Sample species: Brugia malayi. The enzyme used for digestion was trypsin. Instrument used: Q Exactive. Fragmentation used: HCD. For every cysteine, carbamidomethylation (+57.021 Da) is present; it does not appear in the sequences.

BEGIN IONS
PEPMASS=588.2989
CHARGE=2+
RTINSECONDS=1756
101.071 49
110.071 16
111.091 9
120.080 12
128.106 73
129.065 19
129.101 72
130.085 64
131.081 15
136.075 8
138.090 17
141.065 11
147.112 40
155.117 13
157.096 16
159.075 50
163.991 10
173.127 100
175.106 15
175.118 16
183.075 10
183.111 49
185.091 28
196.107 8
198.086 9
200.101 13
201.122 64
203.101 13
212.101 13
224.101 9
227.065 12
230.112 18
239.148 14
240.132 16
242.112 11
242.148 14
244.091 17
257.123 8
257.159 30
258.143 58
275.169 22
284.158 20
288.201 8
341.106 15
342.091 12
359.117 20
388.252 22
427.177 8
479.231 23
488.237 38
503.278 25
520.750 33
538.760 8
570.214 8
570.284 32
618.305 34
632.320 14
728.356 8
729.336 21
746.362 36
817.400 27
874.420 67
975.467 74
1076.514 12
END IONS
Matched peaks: 101.071 imm(Q) | 129.065 int GA | 129.101 y1-H2O | 130.085 y1-NH3 | 131.081 int TG-CO | 141.065 int TG-H2O | 147.112 y1 | 159.075 int TG | 173.127 a2 | 175.106 int TT-CO | 183.111 b2-H2O | 185.091 int TT-H2O | 200.101 int AQ | 201.122 b2 | 203.101 int TT | 212.101 int TGA-H2O | 230.112 int TGA | 242.148 int LQ | 244.091 int QD | 257.123 int GAQ | 257.159 y2-H2O | 258.143 y2-NH3 | 275.169 y2 | 284.158 b3-H2O | 359.117 int QDD | 388.252 y3 | 479.231 y9-H2O++ | 488.237 y9++ | 503.278 y4 | 538.760 y10++ | 618.305 y5 | 728.356 y6-H2O | 729.336 y6-NH3 | 746.362 y6 | 817.400 y7 | 874.420 y8 | 975.467 y9 | 1076.514 y10
Peptide matches:
1. VTTGAQDDLQK (99%)
Mods: none
Elemental formula: C48H82N14O20
Error: +0.2 ppm
Protein: BMA-SPG-7, isoform d (bma-spg-7, A0A0I9NBH9)
Position in protein: 668-678
Organism: Brugia malayi
Measured neutral mass: 1174.583 Da
Order not fixed by the main ion series: none